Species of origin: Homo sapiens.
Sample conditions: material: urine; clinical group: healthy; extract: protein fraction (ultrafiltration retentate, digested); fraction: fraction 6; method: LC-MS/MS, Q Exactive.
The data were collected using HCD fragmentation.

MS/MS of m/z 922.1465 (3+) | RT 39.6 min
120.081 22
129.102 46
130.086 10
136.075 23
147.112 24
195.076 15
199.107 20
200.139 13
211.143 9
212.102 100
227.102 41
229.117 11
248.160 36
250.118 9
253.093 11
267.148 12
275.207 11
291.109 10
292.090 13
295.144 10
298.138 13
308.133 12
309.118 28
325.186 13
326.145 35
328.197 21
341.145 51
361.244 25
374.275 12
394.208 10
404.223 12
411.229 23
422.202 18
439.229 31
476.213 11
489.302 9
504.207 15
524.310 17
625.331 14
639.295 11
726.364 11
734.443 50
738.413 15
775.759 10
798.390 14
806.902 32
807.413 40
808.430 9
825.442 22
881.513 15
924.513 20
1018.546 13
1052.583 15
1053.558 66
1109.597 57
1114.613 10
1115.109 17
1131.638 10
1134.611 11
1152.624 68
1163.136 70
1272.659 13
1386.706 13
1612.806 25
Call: KAQPAELSVEVPENYGGNFPLYLTK
How sure: very strong, 99%
Mods: none
Molecular formula: C127H194N30O39
Intensity explained: 59%
Backbone bonds with an ion: 18 of 24
Protein: Cadherin-16 (CDH16, O75309)
Species: Homo sapiens
Neutral mass: 2763.418 Da
Order not shown by the fragments: K1-A2, P4-E6, P12-E13, G17-N18, P20-L21
Annotation:
120.081 22 immonium F
129.102 46 y1-H2O
130.086 10 y1-NH3
136.075 23 immonium Y
147.112 24 y1
195.076 15 ?
199.107 20 internal PE-CO
200.139 13 b2
211.143 9 internal PL
212.102 100 ?
227.102 41 internal PE
229.117 11 internal VE
248.160 36 y2
250.118 9 ?
253.093 11 ?
267.148 12 ?
275.207 11 ?
291.109 10 ?
292.090 13 ?
295.144 10 ?
298.138 13 internal PAE
308.133 12 ?
309.118 28 ?
325.186 13 ?
326.145 35 ?
328.197 21 b3
341.145 51 internal PEN
361.244 25 y3
374.275 12 ?
394.208 10 ?
404.223 12 b8-H2O 2+
411.229 23 ?
422.202 18 ?
439.229 31 ?
476.213 11 ?
489.302 9 ?
504.207 15 internal PENY
524.310 17 y4
625.331 14 b6
639.295 11 ?
726.364 11 ?
734.443 50 y6
738.413 15 b7
775.759 10 ?
798.390 14 y14-NH3 2+
806.902 32 y14 2+
807.413 40 ?
808.430 9 ?
825.442 22 b8
881.513 15 y7
924.513 20 b9
1018.546 13 ?
1052.583 15 y9
1053.558 66 b10
1109.597 57 y10
1114.613 10 ?
1115.109 17 ?
1131.638 10 ?
1134.611 11 b11-H2O
1152.624 68 b11
1163.136 70 ?
1272.659 13 y11
1386.706 13 y12
1612.806 25 y14
Probably mixed in: NPNLPPETVDSLKNILTSNNIDVKK [z=3] - 212.102 (b2), 275.207 (y2), 326.145 (b3), 374.275 (y3), 439.229 (b4), 489.302 (y4), 1018.546 (y9), 1131.638 (y10)